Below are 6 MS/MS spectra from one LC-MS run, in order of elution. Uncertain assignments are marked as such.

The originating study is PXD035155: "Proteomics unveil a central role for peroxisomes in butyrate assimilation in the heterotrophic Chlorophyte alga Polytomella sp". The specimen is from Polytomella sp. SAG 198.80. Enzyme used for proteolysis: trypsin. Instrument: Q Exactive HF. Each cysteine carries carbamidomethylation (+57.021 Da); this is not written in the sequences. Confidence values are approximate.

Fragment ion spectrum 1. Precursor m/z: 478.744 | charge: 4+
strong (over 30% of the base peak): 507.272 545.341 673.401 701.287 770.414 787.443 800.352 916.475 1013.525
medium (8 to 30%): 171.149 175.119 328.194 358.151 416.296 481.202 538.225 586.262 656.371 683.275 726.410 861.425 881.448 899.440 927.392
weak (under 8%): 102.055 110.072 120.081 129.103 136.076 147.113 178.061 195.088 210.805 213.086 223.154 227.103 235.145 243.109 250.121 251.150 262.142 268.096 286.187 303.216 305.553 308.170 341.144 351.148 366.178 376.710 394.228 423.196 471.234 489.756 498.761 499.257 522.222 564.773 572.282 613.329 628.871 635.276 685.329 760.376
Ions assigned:
  175.119 y1
  303.216 y2
  416.296 y3
  545.341 y4
  673.401 y5
  787.443 y6
  394.228 y6++
  916.475 y7
  1013.525 y8
  507.272 y8++
  899.440 b8
  286.187 y2-NH3
  656.371 y5-NH3
  328.194 y5-H2O++
  770.414 y6-NH3
  498.761 y8-NH3++
  171.149 a2
  195.088 int(GH)
  213.086 int(DP)
  223.154 int(HL-CO)
  227.103 int(PE)
  243.109 int(NQ)
  251.150 int(HL)
  308.170 int(GHL)
  341.144 int(PEN)
  358.151 int(YGH)
  366.178 int(HLD)
  423.196 int(GHLD)
  471.234 int(YGHL)
  481.202 int(HLDD)
  102.055 immonium E
  110.072 immonium H
  136.076 immonium Y
  499.257 y8-NH3++ iso1
Leading candidate: VVYGHLDDPENQELKR, probability 99%

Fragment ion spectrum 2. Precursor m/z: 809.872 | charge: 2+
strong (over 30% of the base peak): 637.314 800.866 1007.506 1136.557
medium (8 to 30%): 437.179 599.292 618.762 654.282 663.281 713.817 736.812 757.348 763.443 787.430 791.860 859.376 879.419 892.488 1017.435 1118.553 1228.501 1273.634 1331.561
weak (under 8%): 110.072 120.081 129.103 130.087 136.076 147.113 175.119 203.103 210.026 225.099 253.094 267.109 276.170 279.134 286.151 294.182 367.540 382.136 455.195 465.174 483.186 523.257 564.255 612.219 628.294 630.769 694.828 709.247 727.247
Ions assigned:
  147.113 y1
  294.182 y2
  763.443 y6
  892.488 y7
  1007.506 y8
  1136.557 y9
  1273.634 y10
  637.314 y10++
  694.828 y11++
  483.186 b4
  612.219 b5
  727.247 b6
  663.281 b11++
  736.812 b12++
  129.103 y1-H2O
  130.087 y1-NH3
  276.170 y2-H2O
  1118.553 y9-H2O
  465.174 b4-H2O
  709.247 b6-H2O
  618.762 b10-H2O++
  654.282 b11-H2O++
  203.103 a2
  800.866 precursor-H2O++
  225.099 int(DH-CO)
  253.094 int(DH)
  267.109 int(HE)
  286.151 int(RE)
  382.136 int(DHE)
  110.072 immonium H
  120.081 immonium F
Leading candidate: ETDHEDELREAFK, probability 99%

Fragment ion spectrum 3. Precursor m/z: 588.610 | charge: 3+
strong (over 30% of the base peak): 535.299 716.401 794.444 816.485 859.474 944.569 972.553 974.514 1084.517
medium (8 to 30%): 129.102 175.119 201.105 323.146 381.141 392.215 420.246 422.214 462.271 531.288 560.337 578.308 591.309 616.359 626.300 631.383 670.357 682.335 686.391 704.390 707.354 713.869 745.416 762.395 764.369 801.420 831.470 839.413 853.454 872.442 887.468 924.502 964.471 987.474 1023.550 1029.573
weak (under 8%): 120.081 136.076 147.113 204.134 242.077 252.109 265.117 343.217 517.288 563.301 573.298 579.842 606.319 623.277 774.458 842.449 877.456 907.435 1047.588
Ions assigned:
  147.113 y1
  560.337 y5
  631.383 y6
  794.444 y7
  129.102 y1-H2O
  265.117 a2
  136.076 immonium Y
Leading candidate: EYAETGM[Oxidation]TAYATLQAK, probability 90%

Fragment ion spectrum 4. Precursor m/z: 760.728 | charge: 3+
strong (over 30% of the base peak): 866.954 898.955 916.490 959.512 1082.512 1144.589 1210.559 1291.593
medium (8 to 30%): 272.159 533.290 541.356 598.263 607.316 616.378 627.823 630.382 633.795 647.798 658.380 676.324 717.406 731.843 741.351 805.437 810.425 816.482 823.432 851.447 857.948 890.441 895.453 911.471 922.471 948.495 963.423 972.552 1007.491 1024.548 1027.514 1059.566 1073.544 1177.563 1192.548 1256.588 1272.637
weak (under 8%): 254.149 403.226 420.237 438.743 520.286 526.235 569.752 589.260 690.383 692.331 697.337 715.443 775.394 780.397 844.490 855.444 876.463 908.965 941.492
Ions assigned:
  420.237 y4
  630.382 y6
  717.406 y7
  816.482 y8
  908.965 y18++
  959.512 b10
  403.226 y4-NH3
  941.492 b10-H2O
Leading candidate: GIPPVMGGHLM[Oxidation]DSGVVSPISVSK, probability 90%

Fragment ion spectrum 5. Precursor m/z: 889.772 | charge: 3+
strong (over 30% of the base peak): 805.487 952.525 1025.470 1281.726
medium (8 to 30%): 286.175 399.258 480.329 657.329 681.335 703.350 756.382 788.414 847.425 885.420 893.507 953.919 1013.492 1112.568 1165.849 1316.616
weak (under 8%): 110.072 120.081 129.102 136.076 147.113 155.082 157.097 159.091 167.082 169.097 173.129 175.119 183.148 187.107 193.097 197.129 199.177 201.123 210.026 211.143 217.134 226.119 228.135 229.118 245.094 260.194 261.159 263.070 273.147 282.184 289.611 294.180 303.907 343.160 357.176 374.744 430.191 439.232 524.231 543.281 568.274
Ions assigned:
  147.113 y1
  294.180 y2
  657.329 y5
  756.382 y6
  885.420 y7
  1013.492 y8
  1112.568 y9
  480.329 b4
  805.487 b7
  952.525 b8
  129.102 y1-H2O
  175.119 b3-H2O++
  357.176 int(EVQ)
  120.081 immonium F
Leading candidate: RPLIPLDM[Oxidation]PM[Oxidation]TEEVQEVFDTFK, probability 90%

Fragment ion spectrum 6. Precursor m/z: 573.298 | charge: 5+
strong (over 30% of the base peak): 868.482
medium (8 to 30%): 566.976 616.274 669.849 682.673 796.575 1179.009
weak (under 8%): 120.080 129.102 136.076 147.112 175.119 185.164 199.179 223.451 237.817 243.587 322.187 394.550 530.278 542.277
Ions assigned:
  175.119 y1
  322.187 y2
  530.278 y4
  868.482 y7
  120.080 immonium F
  136.076 immonium Y
Leading candidate: SNM[Oxidation]LETAYLVLFGNLPSQPQLAHFR, probability 60%